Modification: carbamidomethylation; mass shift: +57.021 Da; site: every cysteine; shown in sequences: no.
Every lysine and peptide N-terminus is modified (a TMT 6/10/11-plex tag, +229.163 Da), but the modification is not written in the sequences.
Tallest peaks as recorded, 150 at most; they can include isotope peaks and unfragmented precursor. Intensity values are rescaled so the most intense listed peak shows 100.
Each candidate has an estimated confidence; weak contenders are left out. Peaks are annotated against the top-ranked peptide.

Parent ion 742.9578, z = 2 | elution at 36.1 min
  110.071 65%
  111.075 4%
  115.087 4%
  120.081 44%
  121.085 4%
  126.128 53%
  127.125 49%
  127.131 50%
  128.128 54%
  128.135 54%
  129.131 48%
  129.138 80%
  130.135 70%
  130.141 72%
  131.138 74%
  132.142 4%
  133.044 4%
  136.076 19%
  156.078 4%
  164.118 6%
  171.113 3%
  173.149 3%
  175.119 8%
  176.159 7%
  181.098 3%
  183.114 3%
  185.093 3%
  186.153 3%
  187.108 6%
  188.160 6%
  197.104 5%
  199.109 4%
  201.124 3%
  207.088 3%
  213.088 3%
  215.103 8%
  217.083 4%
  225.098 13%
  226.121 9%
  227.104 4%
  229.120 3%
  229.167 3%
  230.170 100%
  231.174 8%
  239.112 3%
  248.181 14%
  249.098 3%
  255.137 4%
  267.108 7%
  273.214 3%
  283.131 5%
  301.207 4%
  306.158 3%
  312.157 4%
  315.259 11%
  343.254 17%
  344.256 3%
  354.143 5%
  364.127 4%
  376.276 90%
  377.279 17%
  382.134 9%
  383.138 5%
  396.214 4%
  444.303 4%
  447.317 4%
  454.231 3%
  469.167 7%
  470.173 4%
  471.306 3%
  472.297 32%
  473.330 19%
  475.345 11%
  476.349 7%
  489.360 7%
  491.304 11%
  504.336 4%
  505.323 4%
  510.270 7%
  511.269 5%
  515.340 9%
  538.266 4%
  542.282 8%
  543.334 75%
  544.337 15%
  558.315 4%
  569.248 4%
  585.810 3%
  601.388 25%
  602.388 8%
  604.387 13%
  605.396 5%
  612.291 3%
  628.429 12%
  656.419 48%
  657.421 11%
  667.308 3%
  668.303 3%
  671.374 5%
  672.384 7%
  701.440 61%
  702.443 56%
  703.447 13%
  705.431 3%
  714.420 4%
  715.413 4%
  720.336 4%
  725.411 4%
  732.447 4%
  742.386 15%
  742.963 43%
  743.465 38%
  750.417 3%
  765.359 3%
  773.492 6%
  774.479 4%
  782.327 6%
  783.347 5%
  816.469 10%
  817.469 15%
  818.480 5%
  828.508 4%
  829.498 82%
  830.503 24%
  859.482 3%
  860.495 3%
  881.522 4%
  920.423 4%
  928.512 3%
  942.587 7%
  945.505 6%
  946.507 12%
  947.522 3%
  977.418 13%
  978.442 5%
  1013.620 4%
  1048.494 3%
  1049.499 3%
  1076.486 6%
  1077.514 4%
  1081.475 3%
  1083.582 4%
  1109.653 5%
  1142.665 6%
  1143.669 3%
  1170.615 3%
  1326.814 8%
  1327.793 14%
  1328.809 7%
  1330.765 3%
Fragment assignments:
| m/z | ion |
|---|---|
| 376.28 | y1 +K |
| 491.30 | y2 +D |
| 604.39 | y3 +I |
| 732.45 | y4 +Q |
| 829.50 | y5 +P |
| 942.59 | y6 +I |
| 1013.62 | y7 +A |
| 1142.67 | y8 +E |
| 343.25 | b1 +I |
| 472.30 | b2 +E |
| 543.33 | b3 +A |
| 656.42 | b4 +I |
| 881.52 | b6 +PQ |
| 715.41 | y4-NH3 |
| 315.26 | a1 |
| 444.30 | a2 |
| 515.34 | a3 |
| 742.96 | precursor++ |
| 454.23 | int PQID |
| 230.17 | intact tag |
| 126.13 | tag reporter |
| 127.13 | tag reporter |
| 127.13 | tag reporter |
| 128.13 | tag reporter |
| 128.14 | tag reporter |
| 129.13 | tag reporter |
| 129.14 | tag reporter |
| 130.14 | tag reporter |
| 130.14 | tag reporter |
| 131.14 | tag reporter |
| 132.14 | tag reporter M+1 |
| 231.17 | intact tag M+1 |
| 344.26 | b1 M+1 |
| 377.28 | y1 M+1 |
| 544.34 | b3 M+1 |
| 605.40 | y3 M+1 |
| 657.42 | b4 M+1 |
| 743.47 | precursor++ M+1 |
| 830.50 | y5 M+1 |
| 1143.67 | y8 M+1 |
Call: IEAIPQIDK (0.99)
Error: -0.4 ppm
Matched intensity: 61%

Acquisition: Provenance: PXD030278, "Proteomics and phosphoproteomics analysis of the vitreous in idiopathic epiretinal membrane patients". Source species: Homo sapiens. Recorded for this sample: material: vitreous humor. Digestion: trypsin. Fragment spectra were generated by HCD and measured on Orbitrap Exploris 480.